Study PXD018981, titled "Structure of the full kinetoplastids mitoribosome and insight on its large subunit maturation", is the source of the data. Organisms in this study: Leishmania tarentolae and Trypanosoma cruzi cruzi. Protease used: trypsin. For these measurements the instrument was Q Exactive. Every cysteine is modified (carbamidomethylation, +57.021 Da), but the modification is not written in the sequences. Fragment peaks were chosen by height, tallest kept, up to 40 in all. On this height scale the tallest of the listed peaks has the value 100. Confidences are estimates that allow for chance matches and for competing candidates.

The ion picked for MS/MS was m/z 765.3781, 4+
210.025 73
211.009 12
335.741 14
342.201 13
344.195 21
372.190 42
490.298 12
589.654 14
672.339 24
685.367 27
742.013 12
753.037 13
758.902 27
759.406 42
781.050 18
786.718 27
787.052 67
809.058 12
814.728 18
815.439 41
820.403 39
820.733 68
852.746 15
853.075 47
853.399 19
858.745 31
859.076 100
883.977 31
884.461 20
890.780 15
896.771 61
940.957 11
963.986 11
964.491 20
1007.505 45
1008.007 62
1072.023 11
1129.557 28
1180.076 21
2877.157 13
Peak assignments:
335.741  y5(2+)
490.298  y8(2+)
685.367  y12(2+)
758.902  y13(2+)
815.439  y14(2+)
883.977  y15(2+)
589.654  y15(3+)
963.986  y16(2+)
1007.505  y17(2+)
1072.023  y18(2+)
753.037  y19(3+)
786.718  y20(3+)
820.403  y21(3+)
858.745  y22(3+)
372.190  b3
344.195  a3
342.201  internal-ILD
759.406  y13(2+)+i
787.052  y20(3+)+i
820.733  y21(3+)+i
964.491  y16(2+)+i
1008.007  y17(2+)+i
Leading candidate: [Gln->pyro-Glu]-QFILDTTNESCHLFGGFEHGDRLLIR
Estimated confidence: 0.99
PTMs: cyclisation to pyroglutamate on the N-terminus
Calculated mass: 3057.4767 Da
Precursor error: +2.2 ppm
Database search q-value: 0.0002
Precursor neutral mass: 3057.483 Da
Order taken from the database: Q1-I3, G15-E18, H19-D21, R22-R26